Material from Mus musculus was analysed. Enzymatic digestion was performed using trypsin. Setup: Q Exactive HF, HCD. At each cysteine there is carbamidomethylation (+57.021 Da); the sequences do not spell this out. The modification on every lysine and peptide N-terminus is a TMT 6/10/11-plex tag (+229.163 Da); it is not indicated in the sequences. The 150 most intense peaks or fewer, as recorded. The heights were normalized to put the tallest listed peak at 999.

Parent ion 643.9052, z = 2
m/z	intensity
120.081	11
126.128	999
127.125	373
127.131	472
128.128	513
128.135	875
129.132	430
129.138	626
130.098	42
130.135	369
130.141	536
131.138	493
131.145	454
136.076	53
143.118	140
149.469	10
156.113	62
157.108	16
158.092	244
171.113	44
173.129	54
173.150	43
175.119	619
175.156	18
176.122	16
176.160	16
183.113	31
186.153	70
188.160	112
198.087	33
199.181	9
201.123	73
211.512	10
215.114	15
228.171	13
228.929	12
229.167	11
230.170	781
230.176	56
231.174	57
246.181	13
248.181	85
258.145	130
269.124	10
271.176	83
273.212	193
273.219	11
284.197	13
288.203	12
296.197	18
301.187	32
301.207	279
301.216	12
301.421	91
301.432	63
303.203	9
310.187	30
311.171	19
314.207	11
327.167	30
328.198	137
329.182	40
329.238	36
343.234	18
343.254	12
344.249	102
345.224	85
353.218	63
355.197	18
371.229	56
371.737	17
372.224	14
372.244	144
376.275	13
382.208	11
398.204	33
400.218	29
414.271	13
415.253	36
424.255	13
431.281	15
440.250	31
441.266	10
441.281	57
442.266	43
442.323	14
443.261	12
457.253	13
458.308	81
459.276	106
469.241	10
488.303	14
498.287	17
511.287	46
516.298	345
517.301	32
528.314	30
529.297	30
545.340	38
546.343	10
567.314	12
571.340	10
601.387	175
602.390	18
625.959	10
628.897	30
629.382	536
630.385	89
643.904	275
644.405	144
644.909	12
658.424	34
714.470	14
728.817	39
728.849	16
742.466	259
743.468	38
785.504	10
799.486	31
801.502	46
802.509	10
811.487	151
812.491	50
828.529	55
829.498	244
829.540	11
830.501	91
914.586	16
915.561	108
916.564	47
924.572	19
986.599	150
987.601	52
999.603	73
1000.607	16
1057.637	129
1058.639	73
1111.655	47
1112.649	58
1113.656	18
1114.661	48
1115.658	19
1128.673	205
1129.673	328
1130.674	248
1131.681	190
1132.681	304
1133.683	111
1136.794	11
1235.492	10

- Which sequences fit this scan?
  * AASGLLSIGLR (confident)

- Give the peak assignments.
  [(126.128, "reporter"), (128.135, "reporter"), (230.170, "cleaved tag"), (129.138, "reporter"), (175.119, "y1"), (130.141, "reporter"), (629.382, "b5"), (128.128, "reporter"), (131.138, "reporter"), (127.131, "reporter"), (131.145, "reporter"), (129.132, "reporter"), (127.125, "reporter"), (130.135, "reporter"), (516.298, "b4"), (301.207, "b1"), (643.904, "precursor(2+)"), (742.466, "b6"), (829.498, "b7"), (158.092, "y1-NH3"), (273.212, "a1"), (601.387, "a5"), (811.487, "b7-H2O"), (986.599, "y10"), (644.405, "precursor(2+) 13C"), (372.244, "b2"), (143.118, "GL-CO internal"), (328.198, "y3-NH3"), (258.145, "SGL internal"), (915.561, "y9"), (459.276, "b3"), (344.249, "a2"), (830.501, "b7 13C"), (630.385, "b5 13C"), (345.224, "y3"), (271.176, "y2-NH3"), (458.308, "y4"), (999.603, "b9"), (201.123, "LS internal"), (441.281, "y4-NH3"), (231.174, "cleaved tag 13C"), (371.229, "SGLL internal"), (828.529, "y8"), (173.129, "LS-CO internal"), (987.601, "y10 13C"), (812.491, "b7-H2O 13C"), (916.564, "y9 13C"), (801.502, "a7"), (171.113, "GL internal"), (329.182, "ASGL internal"), (743.468, "b6 13C"), (545.340, "y5"), (658.424, "y6"), (517.301, "b4 13C"), (183.113, "LS-H2O internal"), (528.314, "y5-NH3"), (924.572, "b8-H2O"), (296.197, "LLS-H2O internal"), (602.390, "a5 13C"), (498.287, "b4-H2O"), (1000.607, "b9 13C"), (157.108, "y1-H2O"), (176.122, "y1 13C"), (431.281, "a3"), (488.303, "a4"), (714.470, "a6"), (284.197, "GLL internal"), (288.203, "y2"), (644.909, "precursor(2+) 13C2"), (314.207, "LLS internal"), (441.266, "b3-H2O"), (802.509, "a7 13C"), (546.343, "y5 13C")]

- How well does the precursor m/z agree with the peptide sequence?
  Expected m/z 643.9033; deviation +2.9 ppm.

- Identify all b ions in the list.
  b1, b2, b3, b4, b5, b6, b7 and b9.